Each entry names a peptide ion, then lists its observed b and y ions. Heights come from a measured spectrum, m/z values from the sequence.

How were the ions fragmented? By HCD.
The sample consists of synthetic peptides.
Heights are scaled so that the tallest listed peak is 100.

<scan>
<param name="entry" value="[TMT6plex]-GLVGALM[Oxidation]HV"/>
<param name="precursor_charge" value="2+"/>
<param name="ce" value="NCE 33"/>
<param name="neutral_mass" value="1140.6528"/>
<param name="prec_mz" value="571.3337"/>
<mass>255.145 287.192 400.276 402.181 499.344 512.794 515.265 556.366 627.403 643.323 740.487 887.522</mass>
<abundance>100 2 8 15 9 35 3 12 51 2 57 47</abundance>
<ion>"y(2)" "b(1)" "b(2)" "y(3)" "b(3)" "b(8)++" "y(4)" "b(4)" "b(5)" "y(6)" "b(6)" "b(7)"</ion>
</scan>

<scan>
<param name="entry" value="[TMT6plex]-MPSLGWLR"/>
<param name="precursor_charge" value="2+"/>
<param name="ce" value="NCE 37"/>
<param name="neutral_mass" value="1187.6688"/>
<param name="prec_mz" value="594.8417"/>
<mass>175.119 288.203 361.211 414.740 458.263 474.282 531.304 545.295 644.388 658.380 715.401 731.420 828.473 901.480 1014.564</mass>
<abundance>57 4 70 2 2 2 5 10 4 13 51 6 100 26 10</abundance>
<ion>"y(1)" "y(2)" "b(1)" "y(7)++" "b(2)" "y(3)" "y(4)" "b(3)" "y(5)" "b(4)" "b(5)" "y(6)" "y(7)" "b(6)" "b(7)"</ion>
</scan>

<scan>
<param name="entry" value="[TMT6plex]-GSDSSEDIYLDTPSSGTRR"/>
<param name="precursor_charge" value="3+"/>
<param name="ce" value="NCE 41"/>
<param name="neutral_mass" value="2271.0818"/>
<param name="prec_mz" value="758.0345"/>
<mass>175.119 287.192 288.664 374.224 380.707 431.230 489.251 545.286 576.283 626.818 663.315 683.360 760.406 792.357 861.454 907.384 976.481 1020.468 1183.532 1411.643</mass>
<abundance>23 2 2 3 19 29 24 2 15 1 15 7 8 10 4 100 1 16 6 2</abundance>
<ion>"y(1)" "b(1)" "y(5)++" "b(2)" "y(7)++" "y(8)++" "b(3)" "y(10)++" "b(4)" "y(11)++" "b(5)" "y(12)++" "y(7)" "b(6)" "y(8)" "b(7)" "y(9)" "b(8)" "b(9)" "b(11)"</ion>
</scan>

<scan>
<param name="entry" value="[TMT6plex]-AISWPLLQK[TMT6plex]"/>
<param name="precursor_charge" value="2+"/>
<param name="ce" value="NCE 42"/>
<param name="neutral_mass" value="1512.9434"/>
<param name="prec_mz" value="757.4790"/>
<mass>301.207 376.276 414.291 501.323 504.334 617.418 687.403 730.502 784.456 827.555 897.540 1010.624 1013.635 1100.667 1138.682 1213.751</mass>
<abundance>100 43 58 77 34 25 23 6 2 43 8 3 4 4 1 1</abundance>
<ion>"b(1)" "y(1)" "b(2)" "b(3)" "y(2)" "y(3)" "b(4)" "y(4)" "b(5)" "y(5)" "b(6)" "b(7)" "y(6)" "y(7)" "b(8)" "y(8)"</ion>
</scan>

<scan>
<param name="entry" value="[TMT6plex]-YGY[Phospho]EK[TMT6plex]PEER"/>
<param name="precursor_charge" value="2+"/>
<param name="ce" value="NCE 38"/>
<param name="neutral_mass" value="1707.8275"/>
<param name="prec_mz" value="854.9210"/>
<mass>175.119 304.162 393.234 433.204 444.261 450.255 530.257 590.296 658.808 693.285 703.344 767.865 822.327 887.515 1016.557 1179.585 1316.609 1405.681</mass>
<abundance>85 100 45 3 6 19 62 11 7 14 7 24 26 32 3 16 14 7</abundance>
<ion>"y(1)" "y(2)" "b(1)" "y(3)" "y(5)++" "b(2)" "y(4)" "b(5)++" "y(8)++" "b(3)" "b(7)++" "b(8)++" "b(4)" "y(5)" "y(6)" "b(5)" "y(8)" "b(7)"</ion>
</scan>

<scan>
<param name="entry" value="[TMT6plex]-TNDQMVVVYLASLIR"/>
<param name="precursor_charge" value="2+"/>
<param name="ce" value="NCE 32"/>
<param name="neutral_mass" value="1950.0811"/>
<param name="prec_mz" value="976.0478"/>
<mass>175.119 288.203 331.218 401.287 445.261 560.288 672.440 688.346 819.387 835.504 918.455 934.572 1017.524 1033.641 1116.592 1132.709 1263.749 1279.655 1391.808 1463.777 1506.835 1620.878 1776.977</mass>
<abundance>32 5 18 3 9 100 5 18 21 14 29 18 25 24 26 18 18 14 51 5 4 12 8</abundance>
<ion>"y(1)" "y(2)" "b(1)" "y(3)" "b(2)" "b(3)" "y(6)" "b(4)" "b(5)" "y(7)" "b(6)" "y(8)" "b(7)" "y(9)" "b(8)" "y(10)" "y(11)" "b(9)" "y(12)" "b(11)" "y(13)" "y(14)" "b(14)"</ion>
</scan>

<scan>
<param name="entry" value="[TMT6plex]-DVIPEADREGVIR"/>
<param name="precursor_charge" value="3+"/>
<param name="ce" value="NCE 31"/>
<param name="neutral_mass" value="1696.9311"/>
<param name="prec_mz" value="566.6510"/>
<mass>175.119 288.203 345.197 365.222 387.271 422.735 444.266 458.254 557.350 563.309 571.302 573.336 627.844 656.341 677.378 705.875 729.437 762.417 783.445 969.509</mass>
<abundance>80 5 27 91 2 2 44 100 97 26 16 19 14 8 20 30 2 26 24 9</abundance>
<ion>"y(1)" "y(2)" "b(1)" "y(6)++" "y(3)" "y(7)++" "b(2)" "y(8)++" "b(3)" "b(8)++" "y(10)++" "y(5)" "y(11)++" "b(10)++" "y(12)++" "b(11)++" "y(6)" "b(12)++" "b(5)" "b(7)"</ion>
</scan>

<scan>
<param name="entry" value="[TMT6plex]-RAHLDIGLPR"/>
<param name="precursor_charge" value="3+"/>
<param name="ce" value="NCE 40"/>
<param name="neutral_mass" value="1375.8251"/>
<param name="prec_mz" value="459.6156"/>
<mass>175.119 193.639 229.158 272.172 297.687 354.229 385.256 386.271 411.743 442.277 457.308 460.769 468.285 496.796 553.338 555.361 594.367 670.388 783.472 822.478 920.531 991.568 992.584</mass>
<abundance>25 10 2 17 18 8 3 5 100 35 4 3 7 48 8 45 5 22 7 2 2 1 3</abundance>
<ion>"y(1)" "b(1)++" "b(2)++" "y(2)" "b(3)++" "b(4)++" "y(3)" "b(1)" "b(5)++" "y(4)" "b(2)" "y(8)++" "b(6)++" "b(7)++" "b(8)++" "y(5)" "b(3)" "y(6)" "y(7)" "b(5)" "y(8)" "y(9)" "b(7)"</ion>
</scan>

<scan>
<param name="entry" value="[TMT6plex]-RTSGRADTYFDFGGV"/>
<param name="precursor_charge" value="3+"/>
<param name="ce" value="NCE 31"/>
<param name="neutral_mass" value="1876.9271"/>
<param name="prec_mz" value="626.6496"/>
<mass>118.086 175.108 232.129 379.198 394.240 487.272 537.796 619.328 692.862 750.376 823.910 852.421 880.931</mass>
<abundance>22 26 10 4 1 26 3 6 12 100 22 40 42</abundance>
<ion>"y(1)" "y(2)" "y(3)" "y(4)" "b(5)++" "b(7)++" "b(8)++" "b(9)++" "b(10)++" "b(11)++" "b(12)++" "b(13)++" "b(14)++"</ion>
</scan>

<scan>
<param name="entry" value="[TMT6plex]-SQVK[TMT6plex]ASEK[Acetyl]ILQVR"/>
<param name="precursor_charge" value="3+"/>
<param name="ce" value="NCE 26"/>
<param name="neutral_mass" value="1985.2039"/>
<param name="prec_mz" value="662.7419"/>
<mass>175.119 274.187 317.202 451.297 486.816 515.330 530.332 544.329 594.853 628.414 679.906 721.948 736.448 771.482 792.990 798.520 835.512 857.019 906.553 1014.594 1085.631</mass>
<abundance>70 13 15 38 37 12 40 17 75 16 76 23 100 16 52 26 20 45 48 15 11</abundance>
<ion>"y(1)" "y(2)" "b(1)" "b(4)++" "b(5)++" "y(4)" "b(6)++" "b(3)" "b(7)++" "y(5)" "b(8)++" "y(10)++" "b(9)++" "y(11)++" "b(10)++" "y(6)" "y(12)++" "b(11)++" "b(12)++" "y(8)" "y(9)"</ion>
</scan>

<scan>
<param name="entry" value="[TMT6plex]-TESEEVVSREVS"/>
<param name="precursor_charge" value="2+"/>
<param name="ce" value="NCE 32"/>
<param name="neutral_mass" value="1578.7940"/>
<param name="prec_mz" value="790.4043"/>
<mass>106.050 205.118 331.218 334.161 460.260 490.262 547.292 577.294 623.827 676.335 688.349 737.883 775.431 805.378 904.446 1003.515 1033.516 1090.547 1120.548 1249.591</mass>
<abundance>1 4 23 1 34 6 10 14 53 36 91 100 47 72 87 42 9 10 36 23</abundance>
<ion>"y(1)" "y(2)" "b(1)" "y(3)" "b(2)" "y(4)" "b(3)" "y(5)" "b(9)++" "b(4)" "b(10)++" "b(11)++" "y(7)" "b(5)" "b(6)" "b(7)" "y(9)" "b(8)" "y(10)" "y(11)"</ion>
</scan>

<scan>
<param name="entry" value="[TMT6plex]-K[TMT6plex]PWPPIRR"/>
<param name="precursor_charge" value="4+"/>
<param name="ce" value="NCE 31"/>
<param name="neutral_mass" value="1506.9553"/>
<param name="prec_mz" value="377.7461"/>
<mass>166.114 175.119 271.182 294.218 307.852 319.708 331.220 342.744 412.748 435.784 444.304 445.288 461.275 484.310 541.357 587.428 589.379 638.410 824.489 870.560</mass>
<abundance>1 54 7 56 2 42 5 9 6 100 5 9 31 3 32 4 4 25 2 1</abundance>
<ion>"y(2)++" "y(1)" "y(4)++" "b(1)++" "y(7)+++" "y(5)++" "y(2)" "b(2)++" "y(6)++" "b(3)++" "y(3)" "b(7)+++" "y(7)++" "b(4)++" "y(4)" "b(1)" "b(6)++" "y(5)" "y(6)" "b(3)"</ion>
</scan>

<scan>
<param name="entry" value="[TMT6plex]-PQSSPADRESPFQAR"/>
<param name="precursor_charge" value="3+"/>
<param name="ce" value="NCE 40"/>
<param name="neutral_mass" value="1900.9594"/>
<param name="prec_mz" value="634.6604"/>
<mass>175.119 246.156 309.672 327.223 374.215 455.282 495.759 521.283 534.785 542.314 553.273 599.307 618.336 629.346 637.318 642.823 680.834 691.349 705.368 724.350 726.398 764.883 788.379 797.435 828.913 834.410 864.431 912.462 990.512</mass>
<abundance>100 15 8 1 8 31 58 14 12 35 3 8 57 85 14 40 7 3 56 12 1 21 10 14 20 41 24 34 9</abundance>
<ion>"y(1)" "y(2)" "y(5)++" "b(1)" "y(3)" "b(2)" "y(8)++" "y(4)" "b(8)++" "b(3)" "y(9)++" "b(9)++" "y(5)" "b(4)" "y(11)++" "b(10)++" "y(12)++" "b(11)++" "y(6)" "y(13)++" "b(5)" "b(12)++" "y(14)++" "b(6)" "b(13)++" "y(7)" "b(14)++" "b(7)" "y(8)"</ion>
</scan>